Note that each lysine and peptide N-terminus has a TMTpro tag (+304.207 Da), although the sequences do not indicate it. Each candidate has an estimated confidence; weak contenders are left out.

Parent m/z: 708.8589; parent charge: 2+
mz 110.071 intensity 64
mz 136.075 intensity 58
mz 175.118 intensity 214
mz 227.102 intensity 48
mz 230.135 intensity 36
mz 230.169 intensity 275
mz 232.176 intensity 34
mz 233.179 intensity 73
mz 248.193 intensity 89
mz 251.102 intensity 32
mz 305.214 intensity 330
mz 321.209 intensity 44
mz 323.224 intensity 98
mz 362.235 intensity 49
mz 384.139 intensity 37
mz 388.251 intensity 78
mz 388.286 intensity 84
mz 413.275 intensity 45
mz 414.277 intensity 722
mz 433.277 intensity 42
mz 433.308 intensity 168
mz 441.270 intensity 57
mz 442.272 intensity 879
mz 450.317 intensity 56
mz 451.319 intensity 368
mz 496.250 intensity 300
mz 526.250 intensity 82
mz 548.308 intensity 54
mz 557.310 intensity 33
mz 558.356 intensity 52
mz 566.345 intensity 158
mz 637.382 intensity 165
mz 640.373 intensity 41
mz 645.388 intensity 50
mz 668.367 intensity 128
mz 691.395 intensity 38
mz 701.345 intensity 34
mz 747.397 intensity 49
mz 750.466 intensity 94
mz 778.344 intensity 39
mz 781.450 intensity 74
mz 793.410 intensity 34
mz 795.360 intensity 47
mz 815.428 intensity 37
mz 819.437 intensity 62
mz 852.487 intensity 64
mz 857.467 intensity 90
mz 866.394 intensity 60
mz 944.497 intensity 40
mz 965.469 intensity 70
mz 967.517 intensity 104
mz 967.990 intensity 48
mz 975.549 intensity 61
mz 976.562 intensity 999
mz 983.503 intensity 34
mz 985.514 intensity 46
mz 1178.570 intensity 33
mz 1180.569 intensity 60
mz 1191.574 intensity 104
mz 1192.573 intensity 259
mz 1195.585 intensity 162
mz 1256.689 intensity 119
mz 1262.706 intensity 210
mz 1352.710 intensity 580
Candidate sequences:
#1 M[+15.9949]VASPDSYAR (highly likely, 90%)
Mods: oxidation on M1; Formula: C54[13C]7H98N14[15N]2O20S; Calculated mass: 1415.7040 Da; Precursor mass error: -0.5 ppm; Cleavages seen: 5 of 9; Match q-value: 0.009; From protein: Alpha-sarcoglycan (Sgca, P82350); Species: Mus musculus; Measured neutral mass: 1415.703 Da; Stretches of unproven order: S4-D6, S7-A9
Fragment ions:
305.214 → whole tag
496.250 → y4
175.118 → y1
857.467 → b6-64
965.469 → y9
866.394 → y8
136.075 → imm. Y
558.356 → b3-64
645.388 → b4-64
795.360 → y7
944.497 → b7-64

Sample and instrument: The sample was obtained from Mus musculus. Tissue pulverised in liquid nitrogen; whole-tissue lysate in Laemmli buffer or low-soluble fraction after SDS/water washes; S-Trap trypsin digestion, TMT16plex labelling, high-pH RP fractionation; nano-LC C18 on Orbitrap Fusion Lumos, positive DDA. Sample details: strain: C57BL/6J; genotype: wild type; mixed in run: ages 6, 15, 24 and 30 months. Proteolytic enzyme: trypsin. Instrument: Orbitrap Fusion Lumos.